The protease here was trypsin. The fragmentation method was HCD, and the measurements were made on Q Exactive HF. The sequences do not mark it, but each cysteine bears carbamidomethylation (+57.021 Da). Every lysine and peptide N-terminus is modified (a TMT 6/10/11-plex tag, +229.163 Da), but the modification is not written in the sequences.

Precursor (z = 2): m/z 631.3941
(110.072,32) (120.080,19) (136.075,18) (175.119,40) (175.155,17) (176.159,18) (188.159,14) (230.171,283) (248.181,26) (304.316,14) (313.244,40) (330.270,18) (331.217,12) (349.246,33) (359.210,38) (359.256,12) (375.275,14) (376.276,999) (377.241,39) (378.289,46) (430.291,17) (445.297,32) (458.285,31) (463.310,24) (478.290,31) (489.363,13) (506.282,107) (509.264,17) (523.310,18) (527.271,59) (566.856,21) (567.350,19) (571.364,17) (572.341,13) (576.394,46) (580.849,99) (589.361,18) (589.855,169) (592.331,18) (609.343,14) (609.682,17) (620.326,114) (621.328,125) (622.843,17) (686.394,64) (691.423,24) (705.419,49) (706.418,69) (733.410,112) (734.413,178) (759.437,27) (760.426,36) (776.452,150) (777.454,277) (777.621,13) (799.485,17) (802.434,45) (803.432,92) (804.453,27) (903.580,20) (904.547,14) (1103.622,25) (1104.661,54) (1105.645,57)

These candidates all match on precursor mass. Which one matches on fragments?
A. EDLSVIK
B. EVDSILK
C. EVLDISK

The answer is C. Tally of matched b and y ions: 4 for A, 5 for B and 10 for C.

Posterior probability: 95%
Interpreted peaks:
cleaved tag 230.17
a1 331.22
b1 359.21
y1-17 359.26
y1 376.28
a2 430.29
y2-18 445.30
b2 458.29
y2 463.31
b3 571.36
y3 576.39
b4 686.39
y4 691.42
b5 799.49
y6 903.58